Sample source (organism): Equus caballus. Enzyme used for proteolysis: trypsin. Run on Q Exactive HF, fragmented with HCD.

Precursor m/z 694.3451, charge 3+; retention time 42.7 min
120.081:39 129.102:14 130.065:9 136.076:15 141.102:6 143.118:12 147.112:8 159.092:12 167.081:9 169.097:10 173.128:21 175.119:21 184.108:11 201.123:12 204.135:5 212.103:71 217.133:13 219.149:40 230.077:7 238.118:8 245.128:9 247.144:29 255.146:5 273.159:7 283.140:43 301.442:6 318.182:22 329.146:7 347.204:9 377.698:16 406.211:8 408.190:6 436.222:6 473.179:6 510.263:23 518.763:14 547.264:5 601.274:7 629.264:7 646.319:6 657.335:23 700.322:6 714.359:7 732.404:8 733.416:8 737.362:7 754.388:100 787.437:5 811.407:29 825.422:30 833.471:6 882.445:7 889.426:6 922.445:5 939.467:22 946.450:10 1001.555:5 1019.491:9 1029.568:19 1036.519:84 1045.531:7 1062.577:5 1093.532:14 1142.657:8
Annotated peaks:
y1 +R	175.119
y3 +TA	347.204
y4 +Y	510.263
y5 +F	657.335
y6 +P	754.388
y6^2+	377.698
y7 +A	825.422
y8 +N	939.467
y9 +P	1036.519
y9^2+	518.763
b2 +FV	247.144
b3 +A	318.182
b6 +VGD(+57.02)	646.319
b8 +WG	889.426
b9 +G	946.450
y6-NH3	737.362
y8-NH3	922.445
y9-NH3	1019.491
a2	219.149
int AP-CO	141.102
int AP	169.097
int PN-CO	184.108
int PN	212.103
int PF-CO	217.133
int GD(+57.02)	230.077
int PF	245.128
int PNA	283.140
int VGD(+57.02)	329.146
int PFY	408.190
int GD(+57.02)WG	473.179
Imm-F	120.081
Imm-Y	136.076
Imm-W	159.092
Proposed sequence: FVAVGD(+57.02)WGGVPNAPFYTAR
Match confidence: likely
Neutral mass: 2080.013 Da